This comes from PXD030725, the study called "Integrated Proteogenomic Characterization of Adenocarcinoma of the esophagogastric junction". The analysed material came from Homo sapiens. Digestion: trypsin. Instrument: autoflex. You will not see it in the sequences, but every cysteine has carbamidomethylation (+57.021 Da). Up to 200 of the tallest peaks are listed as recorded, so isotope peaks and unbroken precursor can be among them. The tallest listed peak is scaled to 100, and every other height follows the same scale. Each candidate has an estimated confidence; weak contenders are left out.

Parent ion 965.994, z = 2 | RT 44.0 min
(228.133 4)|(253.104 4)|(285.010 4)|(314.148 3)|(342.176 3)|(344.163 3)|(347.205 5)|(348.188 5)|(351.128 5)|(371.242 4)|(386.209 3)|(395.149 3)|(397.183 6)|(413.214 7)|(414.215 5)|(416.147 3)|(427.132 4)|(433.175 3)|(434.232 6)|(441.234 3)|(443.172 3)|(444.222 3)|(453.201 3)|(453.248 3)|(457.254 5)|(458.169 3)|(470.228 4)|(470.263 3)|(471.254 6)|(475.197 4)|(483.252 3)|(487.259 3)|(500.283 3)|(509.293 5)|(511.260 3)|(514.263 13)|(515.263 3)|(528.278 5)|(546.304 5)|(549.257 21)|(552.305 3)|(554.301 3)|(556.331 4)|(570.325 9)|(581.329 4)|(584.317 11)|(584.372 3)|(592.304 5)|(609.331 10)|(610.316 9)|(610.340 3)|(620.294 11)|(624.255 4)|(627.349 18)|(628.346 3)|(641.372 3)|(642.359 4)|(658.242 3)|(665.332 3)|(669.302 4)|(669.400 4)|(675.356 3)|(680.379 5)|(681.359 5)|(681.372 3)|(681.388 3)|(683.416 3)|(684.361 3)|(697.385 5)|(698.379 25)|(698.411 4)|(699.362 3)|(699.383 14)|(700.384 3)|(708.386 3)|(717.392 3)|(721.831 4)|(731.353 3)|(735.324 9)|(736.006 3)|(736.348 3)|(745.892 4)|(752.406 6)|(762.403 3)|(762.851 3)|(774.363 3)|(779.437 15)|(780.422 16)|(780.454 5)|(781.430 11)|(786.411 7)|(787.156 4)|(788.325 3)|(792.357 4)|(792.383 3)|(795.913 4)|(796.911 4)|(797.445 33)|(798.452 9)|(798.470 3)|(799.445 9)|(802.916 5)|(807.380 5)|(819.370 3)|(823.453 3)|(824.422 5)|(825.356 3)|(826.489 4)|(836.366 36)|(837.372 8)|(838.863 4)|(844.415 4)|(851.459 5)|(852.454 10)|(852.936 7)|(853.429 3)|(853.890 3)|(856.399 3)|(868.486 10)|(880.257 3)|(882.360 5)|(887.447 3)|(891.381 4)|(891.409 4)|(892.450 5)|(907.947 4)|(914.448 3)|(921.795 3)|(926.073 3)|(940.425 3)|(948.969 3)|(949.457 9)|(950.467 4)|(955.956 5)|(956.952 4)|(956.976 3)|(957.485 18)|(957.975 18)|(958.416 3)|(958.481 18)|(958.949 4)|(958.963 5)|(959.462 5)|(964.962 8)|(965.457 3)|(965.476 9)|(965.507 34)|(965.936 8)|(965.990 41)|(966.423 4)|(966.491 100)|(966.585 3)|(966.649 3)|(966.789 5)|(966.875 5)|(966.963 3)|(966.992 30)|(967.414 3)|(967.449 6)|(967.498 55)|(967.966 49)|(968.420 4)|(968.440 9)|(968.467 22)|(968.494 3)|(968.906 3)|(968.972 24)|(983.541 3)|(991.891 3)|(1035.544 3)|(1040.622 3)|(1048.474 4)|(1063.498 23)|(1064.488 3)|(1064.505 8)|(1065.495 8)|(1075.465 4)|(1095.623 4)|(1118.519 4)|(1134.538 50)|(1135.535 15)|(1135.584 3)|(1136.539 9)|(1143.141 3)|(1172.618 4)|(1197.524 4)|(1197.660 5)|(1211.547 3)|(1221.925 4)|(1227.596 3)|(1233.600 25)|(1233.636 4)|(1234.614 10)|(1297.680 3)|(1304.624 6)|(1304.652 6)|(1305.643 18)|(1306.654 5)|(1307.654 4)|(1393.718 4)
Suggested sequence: VQNATLAVANITN[+0.9840]ADSATR
Match probability: 99%
Chemical formula: C79H135N25O31
Explained intensity: 37%
Bond coverage: 15 of 18
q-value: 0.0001
Protein match: Stomatin (STOM, P27105)
Taxon: Homo sapiens
Measured neutral mass: 1929.973 Da
Order not shown by the fragments: V1-Q2, A17-R19
Fragment ions: b2 at 228.133, b3 at 342.176, y3 at 347.205, b4 at 413.214, y4 at 434.232, b5 at 514.263, b5 M+1 at 515.263, y5 at 549.257, b6-H2O at 609.331, b6-NH3 at 610.316, y6 at 620.294, b6 at 627.349, b7-H2O at 680.379, b7-NH3 at 681.359, b7-H2O M+1 at 681.388, b7 at 698.379, b7 M+1 at 699.383, b7 M+2 at 700.384, y7 at 735.324, b8-H2O at 779.437, b8-NH3 at 780.422, b8-NH3 M+1 at 781.430, y16-H2O++ at 786.411, b8 at 797.445, b8 M+1 at 798.452, y8 at 836.366, y8 M+1 at 837.372, b9-NH3 at 851.459, b9 at 868.486, y18-NH3++ at 907.947, y9 at 949.457, y9 M+1 at 950.467, prec-H2O++ at 956.976, prec-NH3++ at 957.485, prec++ at 965.990, y10 at 1063.498, y10 M+1 at 1064.505, b11 at 1095.623, y11 at 1134.538, y11 M+1 at 1135.535, y11 M+2 at 1136.539, y12 at 1233.600, y12 M+1 at 1234.614, y13 at 1304.652